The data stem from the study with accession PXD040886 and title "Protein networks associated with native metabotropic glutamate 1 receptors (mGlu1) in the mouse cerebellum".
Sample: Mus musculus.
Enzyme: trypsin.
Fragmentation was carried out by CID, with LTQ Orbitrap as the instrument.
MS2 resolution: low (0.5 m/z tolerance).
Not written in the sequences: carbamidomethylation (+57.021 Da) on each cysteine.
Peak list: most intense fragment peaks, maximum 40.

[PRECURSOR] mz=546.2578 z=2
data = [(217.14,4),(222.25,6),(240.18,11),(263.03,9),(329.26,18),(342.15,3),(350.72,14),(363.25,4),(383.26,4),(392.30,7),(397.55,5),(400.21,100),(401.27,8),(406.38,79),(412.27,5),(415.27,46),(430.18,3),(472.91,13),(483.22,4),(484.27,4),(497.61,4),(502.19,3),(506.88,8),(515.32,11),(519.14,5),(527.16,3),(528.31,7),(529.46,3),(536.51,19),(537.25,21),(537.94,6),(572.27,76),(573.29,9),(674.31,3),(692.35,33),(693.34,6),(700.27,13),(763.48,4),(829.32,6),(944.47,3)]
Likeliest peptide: FDEKGDAPGR
Confidence: near certain, 99%
Formula: C46H70N14O17; Matched intensity: 82%; Source protein: Metabotropic glutamate receptor 1 (Grm1, P97772); Residues: 469-478; Organism: Mus musculus; Observed mass: 1090.501 Da
Peaks accounted for: 263.03 -> b2, 329.26 -> y3, 350.72 -> y7 2+, 383.26 -> y4-NH3, 392.30 -> b3, 400.21 -> y4, 401.27 -> y4 isotope, 406.38 -> y8-H2O 2+, 415.27 -> y8 2+, 472.91 -> y9 2+, 502.19 -> b4-H2O, 515.32 -> y5, 537.25 -> parent-H2O 2+, 572.27 -> y6, 573.29 -> y6 isotope, 674.31 -> b6-H2O, 692.35 -> b6, 693.34 -> b6 isotope, 700.27 -> y7, 763.48 -> b7, 829.32 -> y8, 944.47 -> y9